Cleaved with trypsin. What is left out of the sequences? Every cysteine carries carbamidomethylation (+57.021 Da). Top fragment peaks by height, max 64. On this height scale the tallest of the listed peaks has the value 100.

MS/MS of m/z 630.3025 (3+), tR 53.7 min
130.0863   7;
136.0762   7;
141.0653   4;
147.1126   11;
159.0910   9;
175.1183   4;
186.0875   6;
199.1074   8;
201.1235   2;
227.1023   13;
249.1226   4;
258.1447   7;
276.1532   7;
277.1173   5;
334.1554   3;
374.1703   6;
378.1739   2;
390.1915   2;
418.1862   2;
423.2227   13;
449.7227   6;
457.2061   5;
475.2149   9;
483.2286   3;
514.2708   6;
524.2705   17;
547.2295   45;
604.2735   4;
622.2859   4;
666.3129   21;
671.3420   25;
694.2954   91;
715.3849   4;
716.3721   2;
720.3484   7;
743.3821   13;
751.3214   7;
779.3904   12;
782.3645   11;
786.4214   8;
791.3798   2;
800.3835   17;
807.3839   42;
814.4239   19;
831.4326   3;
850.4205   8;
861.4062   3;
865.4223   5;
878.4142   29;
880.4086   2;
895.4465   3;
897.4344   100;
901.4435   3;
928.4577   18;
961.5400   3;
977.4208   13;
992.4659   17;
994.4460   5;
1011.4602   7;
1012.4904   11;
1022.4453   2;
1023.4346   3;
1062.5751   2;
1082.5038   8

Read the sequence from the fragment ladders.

In neutral form, the 3+ precursor at m/z 630.3025 has a mass of 1887.886 Da.

Here is the y series, read from the C-terminus and starting from water plus a proton (19.018):
y1 147.1126: +128.0948 = K
y2 276.1532: +129.0406 = E
y3 423.2227: +147.0695 = F
y4 524.2705: +101.0478 = T
y5 671.3420: +147.0715 = F
y6 800.3835: +129.0415 = E
y7 897.4344: +97.0509 = P
y8 1011.4602: +114.0258 = N
y9 1082.5038: +71.0436 = A
From the last y ion to the whole peptide (MH+): 806.39 = a gap of unknown composition

b ladder, read from the N-terminal end, beginning with a proton (1.007):
b? 418.1862: +417.1789 = a gap of unknown composition
b? 547.2295: +129.0433 = E
b? 694.2954: +147.0659 = F
b? 807.3839: +113.0885 = L/I
b? 878.4142: +71.0303 = A
b? 992.4659: +114.0517 = N

From these steps alone: <gap 417.1789>EFLANPEFTFEK. Each L may be isoleucine.

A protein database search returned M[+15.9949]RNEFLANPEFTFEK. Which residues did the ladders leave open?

Gap 417.1789 -> M[+15.9949]RN (417.179)
Peptide mass: 1887.883 Da (calculated).

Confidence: very high, 99%
Assigned peaks: 130.09 -> y1-NH3; 147.11 -> y1; 186.09 -> internal AN; 199.11 -> internal PE-CO; 227.10 -> internal PE; 249.12 -> internal FT; 258.14 -> y2-H2O; 276.15 -> y2; 277.12 -> internal EF; 374.17 -> internal PEF; 390.19 -> a3; 418.19 -> b3; 423.22 -> y3; 475.21 -> internal PEFT; 483.23 -> b4-CH4SO; 524.27 -> y4; 547.23 -> b4; 622.29 -> internal PEFTF; 671.34 -> y5; 694.30 -> b5; 743.38 -> b6-CH4SO; 779.39 -> a6; 782.36 -> y6-H2O; 800.38 -> y6; 807.38 -> b6; 814.42 -> b7-CH4SO; 850.42 -> a7; 861.41 -> b7-NH3; 878.41 -> b7; 880.41 -> y7-NH3; 897.43 -> y7; 928.46 -> b8-CH4SO; 992.47 -> b8; 994.45 -> y8-NH3; 1011.46 -> y8; 1082.50 -> y9